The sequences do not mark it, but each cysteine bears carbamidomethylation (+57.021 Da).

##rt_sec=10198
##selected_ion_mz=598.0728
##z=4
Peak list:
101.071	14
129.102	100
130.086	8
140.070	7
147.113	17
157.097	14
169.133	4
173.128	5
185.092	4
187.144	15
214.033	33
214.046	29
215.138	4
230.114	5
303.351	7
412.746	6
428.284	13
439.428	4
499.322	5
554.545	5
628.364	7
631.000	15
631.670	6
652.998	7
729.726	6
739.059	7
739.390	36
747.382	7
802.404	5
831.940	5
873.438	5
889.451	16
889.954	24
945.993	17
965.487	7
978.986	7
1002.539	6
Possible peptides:
* GVQTLLDAVVAYLPSPVEAPAIK + a calcium ion in place of two protons (+37.947 Da) (site open)	40%
Interpreted peaks: [(147.113, "y1"), (428.284, "y4"), (499.322, "y5"), (628.364, "y6"), (412.746, "y8(2+)"), (889.451, "y17(2+)"), (945.993, "y18(2+)"), (1002.539, "y19(2+)"), (157.097, "b2"), (130.086, "y1-NH3"), (129.102, "a2"), (185.092, "int PS"), (187.144, "int TL-CO"), (215.138, "int TL"), (230.114, "int QT"), (101.071, "immonium Q"), (889.954, "y17(2+)+i")]

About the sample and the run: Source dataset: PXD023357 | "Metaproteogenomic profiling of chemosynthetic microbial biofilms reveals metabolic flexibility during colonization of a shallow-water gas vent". Sample conditions: organism: microbial mat metagenome (Epsilon- and Gammaproteobacteria); material: filamentous microbial biofilm; setting: shallow-water marine gas vent, about 3 m depth; extract: total protein, Laemmli buffer and urea, in-gel trypsin digest; method: label-free nanoLC-MS/MS, C18, Q Exactive HF, data-dependent acquisition. The sample was digested using trypsin.